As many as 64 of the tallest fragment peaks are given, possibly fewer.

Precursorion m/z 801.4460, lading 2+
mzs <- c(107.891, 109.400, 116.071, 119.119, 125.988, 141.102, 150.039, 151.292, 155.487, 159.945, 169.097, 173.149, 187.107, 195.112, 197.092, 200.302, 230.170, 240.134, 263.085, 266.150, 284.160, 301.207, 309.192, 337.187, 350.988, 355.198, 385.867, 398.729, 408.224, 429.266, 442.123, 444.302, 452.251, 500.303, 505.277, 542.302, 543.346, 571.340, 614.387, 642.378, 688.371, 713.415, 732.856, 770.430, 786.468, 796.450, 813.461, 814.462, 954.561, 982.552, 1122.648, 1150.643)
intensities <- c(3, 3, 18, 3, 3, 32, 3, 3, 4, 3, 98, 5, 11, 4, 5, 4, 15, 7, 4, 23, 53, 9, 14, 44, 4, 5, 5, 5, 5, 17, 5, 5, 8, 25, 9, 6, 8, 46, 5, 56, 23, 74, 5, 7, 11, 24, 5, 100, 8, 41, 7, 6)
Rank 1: [TMT6plex]-AQAAAATPAPAPAPAP
Estimated confidence: near certain, 99%
Formula: C69[13C]4H117N18[15N]O21; Explained intensity: 82%; Backbone bonds with an ion: 13 of 15; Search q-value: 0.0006; Measured neutral mass: 1600.877 Da; Residues the ladder does not order: P8-A9, P10-A11
Explained peaks: {"116.071": "y1 +P", "187.107": "y2 +A", "284.160": "y3 +P", "355.198": "y4 +A", "452.251": "y5 +P", "301.207": "b1 +[TMT6plex]-A", "429.266": "b2 +Q", "500.303": "b3 +A", "571.340": "b4 +A", "642.378": "b5 +A", "713.415": "b6 +A", "814.462": "b7 +T", "982.552": "b9 +PA", "1150.643": "b11 +PA", "169.097": "y2-H2O", "266.150": "y3-H2O", "337.187": "y4-H2O", "796.450": "b7-H2O", "543.346": "a4", "614.387": "a5", "786.468": "a7", "954.561": "a9", "1122.648": "a11", "240.134": "int. APA", "505.277": "int. PAPAPA", "230.170": "cleaved tag"}

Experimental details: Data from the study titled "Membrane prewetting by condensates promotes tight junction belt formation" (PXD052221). Source organism: Canis lupus familiaris. Sample conditions: strain: MDCK-II. Digestion was done with trypsin. Spectrometer: Orbitrap Fusion Lumos.